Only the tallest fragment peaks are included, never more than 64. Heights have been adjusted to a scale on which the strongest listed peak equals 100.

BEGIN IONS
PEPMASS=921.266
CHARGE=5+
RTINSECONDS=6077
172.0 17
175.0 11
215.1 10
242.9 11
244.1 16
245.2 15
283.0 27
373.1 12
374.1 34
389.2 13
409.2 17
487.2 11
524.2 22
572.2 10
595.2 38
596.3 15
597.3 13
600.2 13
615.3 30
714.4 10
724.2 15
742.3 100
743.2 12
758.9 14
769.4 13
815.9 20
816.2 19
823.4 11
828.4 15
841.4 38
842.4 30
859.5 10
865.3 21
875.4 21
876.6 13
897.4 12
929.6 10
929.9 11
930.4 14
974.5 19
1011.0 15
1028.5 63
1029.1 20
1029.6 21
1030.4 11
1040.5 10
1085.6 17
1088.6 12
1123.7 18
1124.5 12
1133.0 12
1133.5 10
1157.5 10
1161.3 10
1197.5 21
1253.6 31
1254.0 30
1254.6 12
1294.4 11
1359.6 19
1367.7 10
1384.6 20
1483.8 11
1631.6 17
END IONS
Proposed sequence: [Carbamidomethyl]-LHTDAFVPGQPFELQFLVLENEYQVFVNNKPIC[Carbamidomethyl]QFAHR
P(correct): 60%
Alternative assignments: LH[Carbamidomethyl]TDAFVPGQPFELQFLVLENEYQVFVNNKPIC[Carbamidomethyl]QFAHR, probability 10%
Observed mass: 4601.294 Da
Peak annotations, assuming the first: 175.0 (y1); 409.2 (b3); 524.2 (b4); 595.2 (b5); 596.3 (b5 iso1); 724.2 (b6-H2O); 742.3 (b6); 743.2 (b6 iso1); 815.9 (y13^2); 823.4 (b7-H2O); 841.4 (b7); 929.6 (y15^2); 1011.0 (y16^2); 1028.5 (y8); 1253.6 (y20^2); 1359.6 (y22^2); 1367.7 (b12); 1384.6 (y11); 1483.8 (y12)

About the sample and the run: Digest: trypsin. Acquired with HCD fragmentation. Fragment m/z values are accurate only to about 0.5.